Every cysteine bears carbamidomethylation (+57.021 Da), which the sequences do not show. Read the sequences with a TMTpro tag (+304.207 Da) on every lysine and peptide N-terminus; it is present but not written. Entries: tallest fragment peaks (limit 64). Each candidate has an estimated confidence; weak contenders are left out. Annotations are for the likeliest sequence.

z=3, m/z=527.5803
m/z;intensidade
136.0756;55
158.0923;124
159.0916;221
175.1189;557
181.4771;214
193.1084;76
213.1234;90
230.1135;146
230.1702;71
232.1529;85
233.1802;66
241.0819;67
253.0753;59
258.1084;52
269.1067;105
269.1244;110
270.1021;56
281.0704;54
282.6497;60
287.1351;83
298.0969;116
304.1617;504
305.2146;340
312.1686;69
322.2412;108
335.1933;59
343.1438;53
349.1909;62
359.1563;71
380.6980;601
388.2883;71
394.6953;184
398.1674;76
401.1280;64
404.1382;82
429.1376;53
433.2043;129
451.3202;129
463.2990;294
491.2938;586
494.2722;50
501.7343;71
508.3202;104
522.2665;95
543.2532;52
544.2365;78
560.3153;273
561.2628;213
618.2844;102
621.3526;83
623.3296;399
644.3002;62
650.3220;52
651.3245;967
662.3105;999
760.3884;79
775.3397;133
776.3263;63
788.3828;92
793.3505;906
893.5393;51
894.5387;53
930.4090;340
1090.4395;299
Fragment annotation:
175.1189: y1
304.1617: y2
433.2043: y3
561.2628: y4
662.3105: y5
793.3505: y6
930.4090: y7
1090.4395: y8
491.2938: b1
651.3245: b2
788.3828: b3
394.6953: b3(2+)
158.0923: y1-NH3
287.1351: y2-NH3
543.2532: y4-H2O
544.2365: y4-NH3
644.3002: y5-H2O
775.3397: y6-H2O
776.3263: y6-NH3
501.7343: b5-H2O(2+)
463.2990: a1
623.3296: a2
760.3884: a3
230.1135: TQ internal
258.1084: QE internal
269.1067: HM internal
270.1021: CH-CO internal
298.0969: CH internal
359.1563: TQE internal
429.1376: CHM internal
159.0916: imm(W)
305.2146: cleaved tag
First choice: WCHMTQEER - 99%
PTMs: only the fixed ones
Intensity explained: 72%
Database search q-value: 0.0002
Measured neutral mass: 1579.719 Da

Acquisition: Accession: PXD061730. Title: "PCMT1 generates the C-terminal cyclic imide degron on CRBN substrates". Species listed for the study: Homo sapiens and Mus musculus. Recorded for this sample: run type: fraction series; material: hippocampus; tmt channels: wild type and Crbn knockout mice (4 each); fraction: 4. The digest was prepared with trypsin. Instrument: Orbitrap Eclipse, HCD.